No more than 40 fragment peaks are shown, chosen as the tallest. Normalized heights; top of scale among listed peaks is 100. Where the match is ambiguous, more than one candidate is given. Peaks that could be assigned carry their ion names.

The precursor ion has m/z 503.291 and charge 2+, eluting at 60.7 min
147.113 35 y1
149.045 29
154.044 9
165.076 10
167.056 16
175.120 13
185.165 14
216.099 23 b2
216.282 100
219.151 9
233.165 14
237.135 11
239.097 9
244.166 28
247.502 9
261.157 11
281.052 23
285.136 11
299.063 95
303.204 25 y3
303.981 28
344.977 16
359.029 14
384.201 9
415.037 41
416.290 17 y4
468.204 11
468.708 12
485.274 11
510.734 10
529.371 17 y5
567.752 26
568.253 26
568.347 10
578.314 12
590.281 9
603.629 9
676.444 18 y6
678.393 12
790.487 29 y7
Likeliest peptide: TNNFIIGVK, probability 0.99
Chemical formula: C46H76N12O13
Theoretical neutral mass: 1004.5655 Da
Share of listed intensity explained: 20%
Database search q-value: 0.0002
Precursor neutral mass: 1004.567 Da
Residues the ladder does not order: T1-N2, G7-V8

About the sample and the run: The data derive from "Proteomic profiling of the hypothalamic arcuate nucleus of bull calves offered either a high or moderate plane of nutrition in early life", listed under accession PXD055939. Species sampled: Bos taurus. Experimental condition: material: hypothalamic arcuate nucleus. The sample was digested using trypsin. Mass spectrometer: Q Exactive HF. Fragmentation method: HCD.